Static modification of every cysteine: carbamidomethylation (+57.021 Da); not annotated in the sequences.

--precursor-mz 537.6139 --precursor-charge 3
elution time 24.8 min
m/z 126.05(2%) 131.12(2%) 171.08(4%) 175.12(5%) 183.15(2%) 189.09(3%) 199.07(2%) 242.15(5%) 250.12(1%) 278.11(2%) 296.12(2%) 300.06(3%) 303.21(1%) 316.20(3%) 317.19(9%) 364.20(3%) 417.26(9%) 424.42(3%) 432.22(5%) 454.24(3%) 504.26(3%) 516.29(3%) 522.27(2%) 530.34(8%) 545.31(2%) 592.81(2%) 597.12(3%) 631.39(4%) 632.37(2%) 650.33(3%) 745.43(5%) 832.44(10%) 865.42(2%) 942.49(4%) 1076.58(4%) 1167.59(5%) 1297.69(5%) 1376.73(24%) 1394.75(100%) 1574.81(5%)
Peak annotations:
m/z 175.12: y1 +R
m/z 303.21: y2 +K
m/z 417.26: y3 +N
m/z 530.34: y4 +I
m/z 631.39: y5 +T
m/z 316.20: y5²⁺
m/z 745.43: y6 +N
m/z 516.29: y9²⁺ +GTQ
m/z 592.81: y10²⁺ +H[Oxidation]
m/z 1297.69: y11 +L
m/z 1394.75: y12 +P
m/z 1167.59: y10-NH3
m/z 1376.73: y12-H2O
m/z 199.07: b2-H2O
m/z 296.12: b3-H2O
m/z 189.09: a2
m/z 364.20: internal-PLH[Oxidation]
m/z 522.27: internal-PLH[Oxidation]GT
Best candidate: ESPLH[Oxidation]GTQNTINKR
How sure: 90%
Molecular formula: C66H111N23O24
Monoisotopic mass: 1609.8172 Da
Explained intensity: 70%
Protein: Avidin (AVD, P02701)
Location: 70-83
Neutral mass: 1609.820 Da

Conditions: Organisms in this study: Homo sapiens and Mus musculus. Cleaved with trypsin. The measurements were made on Q Exactive.